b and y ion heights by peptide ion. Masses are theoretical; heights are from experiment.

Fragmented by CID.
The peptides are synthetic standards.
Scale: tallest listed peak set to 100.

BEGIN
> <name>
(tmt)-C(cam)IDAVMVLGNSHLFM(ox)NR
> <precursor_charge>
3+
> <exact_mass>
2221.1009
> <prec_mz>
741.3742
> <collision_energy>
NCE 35
m/z	rel_int (%)	annotation
788.417	100	b5
919.458	83	b6
1034.484	56	y8
1091.505	56	y9
820.429	50	b13++
1024.502	50	b16++
618.312	44	b3
696.350	44	y5
920.441	44	y7
583.266	39	y4
652.332	39	y11++
689.349	39	b4
802.905	39	y14++
833.409	39	y6
546.256	33	y9++
763.886	33	b12++
1018.526	33	b7
602.798	22	y10++
717.853	22	y12++
893.963	22	b14++
1131.610	22	b8
1204.589	22	y10
1188.632	17	b9
1303.658	17	y11
417.208	11	y6++
517.745	11	y8++
767.387	11	y13++
967.480	11	b15++
436.197	6	y3
503.285	6	b2
1302.675	6	b10
END

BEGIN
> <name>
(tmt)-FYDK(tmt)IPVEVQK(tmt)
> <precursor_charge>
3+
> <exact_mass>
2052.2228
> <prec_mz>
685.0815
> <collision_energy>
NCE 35
m/z	rel_int (%)	annotation
563.339	100	b5++
928.567	62	y6
506.797	46	b4++
655.329	39	b3
699.958	37	y8++
725.921	23	b8++
603.403	20	y3
839.003	20	y10++
661.400	19	b7++
732.445	19	y4
504.334	14	y2
611.865	10	b6++
376.276	9	y1
775.455	9	b9++
1125.671	9	b5
377.239	6	b1
757.471	6	y9++
464.787	5	y6++
831.514	4	y5
540.302	3	b2
1012.587	3	b4
1041.651	3	y7
END

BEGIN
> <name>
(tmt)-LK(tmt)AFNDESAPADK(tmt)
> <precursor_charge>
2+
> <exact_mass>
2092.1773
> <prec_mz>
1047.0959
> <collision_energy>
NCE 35
m/z	rel_int (%)	annotation
946.504	100	y7
1717.916	60	b12
1147.688	59	b6
659.393	41	y4
376.276	38	y1
1434.799	33	b9
859.462	15	b12++
1276.730	14	b7
700.512	13	b2
817.462	13	y6
875.972	13	y12++
1363.762	12	b8
1393.680	10	y11
730.430	8	y5
771.549	8	b3
1322.643	8	y10
918.618	7	b4
1032.661	7	b5
1602.889	6	b11
491.303	5	y2
717.903	5	b9++
1175.574	5	y9
1061.531	3	y8
1750.938	3	y12
473.756	2	y7++
682.385	2	b8++
343.254	1	b1
562.340	1	y3
574.347	1	b6++
638.869	1	b7++
801.948	1	b11++
END

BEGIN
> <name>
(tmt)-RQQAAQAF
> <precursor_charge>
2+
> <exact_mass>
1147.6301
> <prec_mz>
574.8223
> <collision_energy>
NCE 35
m/z	rel_int (%)	annotation
456.764	100	b6++
492.283	91	b7++
392.735	13	b5++
784.463	13	b5
912.521	10	b6
357.216	7	b4++
386.271	5	b1
514.330	5	b2
713.426	5	b4
237.123	4	y2
642.388	4	b3
983.558	4	b7
365.182	3	y3
507.256	3	y5
166.086	2	y1
436.219	2	y4
763.373	1	y7
END

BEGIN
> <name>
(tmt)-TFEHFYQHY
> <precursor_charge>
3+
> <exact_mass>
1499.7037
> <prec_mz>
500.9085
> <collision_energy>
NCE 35
m/z	rel_int (%)	annotation
372.698	100	b4++
446.232	92	b5++
591.793	55	b7++
607.329	51	b3
757.330	34	y5
660.322	33	b8++
610.262	26	y4
447.698	23	y6++
744.388	14	b4
319.140	13	y2
527.763	12	b6++
182.081	8	y1
478.286	6	b2
1182.578	4	b7
379.169	3	y5++
891.456	2	b5
894.389	2	y6
1054.520	2	b6
331.218	1	b1
END

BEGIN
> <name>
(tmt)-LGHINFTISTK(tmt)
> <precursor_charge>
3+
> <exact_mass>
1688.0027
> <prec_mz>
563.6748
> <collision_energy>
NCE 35
m/z	rel_int (%)	annotation
456.269	100	b6++
382.734	98	b5++
677.440	88	y4
376.276	80	y1
506.793	76	b7++
477.323	73	y2
606.851	51	b9++
778.487	41	y5
537.335	39	b3
650.419	27	b4
520.303	12	y7++
925.556	12	y6
325.713	10	b4++
764.462	10	b5
657.374	7	b10++
269.171	5	b3++
400.276	5	b2
463.281	5	y6++
576.845	5	y8++
911.530	5	b6
1012.578	5	b7
1039.599	5	y7
564.355	2	y3
645.374	2	y9++
END

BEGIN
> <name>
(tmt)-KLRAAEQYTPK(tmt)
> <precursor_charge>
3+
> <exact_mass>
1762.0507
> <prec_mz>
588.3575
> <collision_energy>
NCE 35
m/z	rel_int (%)	annotation
473.328	100	y2
574.376	80	y3
376.276	78	y1
449.787	76	b6++
645.872	33	b9++
568.811	29	y8++
513.817	24	b7++
737.440	22	y4
533.293	20	y7++
865.498	18	y5
471.349	16	b2
703.404	11	y10++
385.266	9	b5++
595.348	9	b8++
1290.737	9	b9
237.168	7	y2++
314.229	7	b3++
358.265	7	b1
433.253	7	y5++
694.398	7	b10++
497.774	4	y6++
627.450	4	b3
769.525	4	b5
898.567	4	b6
1026.626	4	b7
1136.615	4	y8
236.178	2	b2++
349.747	2	b4++
369.223	2	y4++
698.487	2	b4
END

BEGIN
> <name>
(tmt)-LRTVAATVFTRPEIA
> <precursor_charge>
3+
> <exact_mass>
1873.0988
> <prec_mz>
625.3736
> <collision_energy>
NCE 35
m/z	rel_int (%)	annotation
833.452	100	y7
471.800	65	b7++
521.335	63	b8++
594.869	58	b9++
686.383	46	y6
552.806	44	y10++
723.443	32	b11++
836.491	32	b13++
932.520	28	y8
585.336	21	y5
942.593	18	b7
499.355	16	b2
841.546	16	b6
1033.568	16	y9
770.509	14	b5
385.758	12	b5++
421.276	12	b6++
429.234	11	y4
600.403	11	b3
771.970	11	b12++
1041.662	11	b8
645.393	9	b10++
517.287	7	y9++
688.383	7	y13++
1104.605	7	y10
250.181	5	b2++
300.705	5	b3++
343.254	5	b1
699.471	5	b4
766.433	5	y14++
893.033	5	b14++
350.239	4	b4++
588.325	4	y11++
637.859	4	y12++
1175.642	4	y11
1274.710	4	y12
203.139	2	y2
417.229	2	y7++
466.764	2	y8++
1188.730	2	b9
1375.758	2	y13
END

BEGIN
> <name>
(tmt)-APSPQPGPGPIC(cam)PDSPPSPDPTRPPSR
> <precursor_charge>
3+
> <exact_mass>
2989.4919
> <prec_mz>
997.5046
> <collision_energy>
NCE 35
m/z	rel_int (%)	annotation
695.857	100	y13++
961.530	88	b8
1345.653	69	y26++
753.371	62	y14++
405.733	57	y7++
1600.799	48	b14
810.458	34	y7
1141.055	25	y22++
710.403	13	b5
1602.787	13	y15
1390.707	10	y13
864.478	9	b7
925.485	9	y8
1408.697	8	b26++
1687.831	8	b15
652.341	7	y12++
306.682	6	y5++
603.815	6	y11++
612.358	6	y5
1388.719	6	b12
1228.689	5	b11
1881.937	5	b17
582.345	4	b4
938.455	4	y17++
1018.552	4	b9
301.207	3	b1
801.897	3	y15++
881.912	3	y16++
986.981	3	y18++
1022.538	3	y9
1092.529	3	y21++
1253.611	3	y24++
1297.127	3	y25++
398.260	2	b2
456.257	2	y4
485.292	2	b3
807.456	2	b6
1064.018	2	y20++
1109.570	2	y10
1303.675	2	y12
1316.655	2	b24++
463.246	1	y8++
511.773	1	y9++
713.405	1	y6
1115.605	1	b10
1205.084	1	y23++
1206.623	1	y11
1365.181	1	b25++
1784.884	1	b16
END

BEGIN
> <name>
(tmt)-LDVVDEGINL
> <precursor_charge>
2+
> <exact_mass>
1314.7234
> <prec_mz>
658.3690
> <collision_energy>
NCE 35
m/z	rel_int (%)	annotation
1070.593	100	b8
957.509	39	b7
343.254	38	b1
246.145	31	y2
900.488	28	b6
545.293	23	y5
557.350	23	b3
771.445	15	b5
416.250	6	y4
458.281	4	b2
359.229	3	y3
759.388	2	y7
1184.636	2	b9
END

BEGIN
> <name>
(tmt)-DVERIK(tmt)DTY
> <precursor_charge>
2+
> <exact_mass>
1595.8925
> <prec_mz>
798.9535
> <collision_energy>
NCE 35
m/z	rel_int (%)	annotation
657.893	100	b7++
626.859	29	y8++
573.308	4	b3
600.379	4	b6++
345.197	3	b1
512.803	3	y6++
755.414	3	y4
1024.599	3	y6
708.417	2	b8++
729.409	2	b4
868.498	2	y5
1252.710	2	y8
END